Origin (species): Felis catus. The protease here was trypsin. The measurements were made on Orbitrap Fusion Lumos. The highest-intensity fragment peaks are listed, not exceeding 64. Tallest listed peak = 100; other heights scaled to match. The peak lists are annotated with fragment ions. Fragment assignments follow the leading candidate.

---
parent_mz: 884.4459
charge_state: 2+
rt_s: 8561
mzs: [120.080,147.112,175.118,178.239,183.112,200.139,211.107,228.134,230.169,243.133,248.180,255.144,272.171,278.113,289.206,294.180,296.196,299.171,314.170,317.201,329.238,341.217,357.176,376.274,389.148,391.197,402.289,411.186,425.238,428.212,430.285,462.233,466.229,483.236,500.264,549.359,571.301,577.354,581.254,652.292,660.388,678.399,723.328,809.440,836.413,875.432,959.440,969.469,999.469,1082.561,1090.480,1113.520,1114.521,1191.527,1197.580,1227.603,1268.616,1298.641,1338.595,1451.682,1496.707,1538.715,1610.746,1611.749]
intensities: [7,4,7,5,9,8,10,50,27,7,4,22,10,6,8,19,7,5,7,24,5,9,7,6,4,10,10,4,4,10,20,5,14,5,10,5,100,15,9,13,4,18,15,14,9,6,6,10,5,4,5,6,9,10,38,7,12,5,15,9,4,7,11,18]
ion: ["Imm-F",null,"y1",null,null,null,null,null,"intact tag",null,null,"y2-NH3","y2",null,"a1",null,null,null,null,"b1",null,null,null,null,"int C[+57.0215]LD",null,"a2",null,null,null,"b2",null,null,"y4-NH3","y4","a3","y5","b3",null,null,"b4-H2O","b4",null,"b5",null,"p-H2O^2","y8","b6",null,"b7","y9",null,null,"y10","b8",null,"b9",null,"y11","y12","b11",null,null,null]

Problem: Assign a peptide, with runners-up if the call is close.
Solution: [+229.1629]-SIFTMC[+57.0215]LDAPMPR
Conf.: almost certain

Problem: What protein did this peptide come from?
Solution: Choline/carnitine acyltransferase domain-containing protein (CRAT, A0ABI7XV32), residues 282 to 294.

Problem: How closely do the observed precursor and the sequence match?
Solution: Against the calculated m/z of 884.4433, the error is +2.9 ppm.

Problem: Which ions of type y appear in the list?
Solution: y1, y2, y4, y5, y8, y9, y10, y11 and y12.

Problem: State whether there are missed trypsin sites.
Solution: No.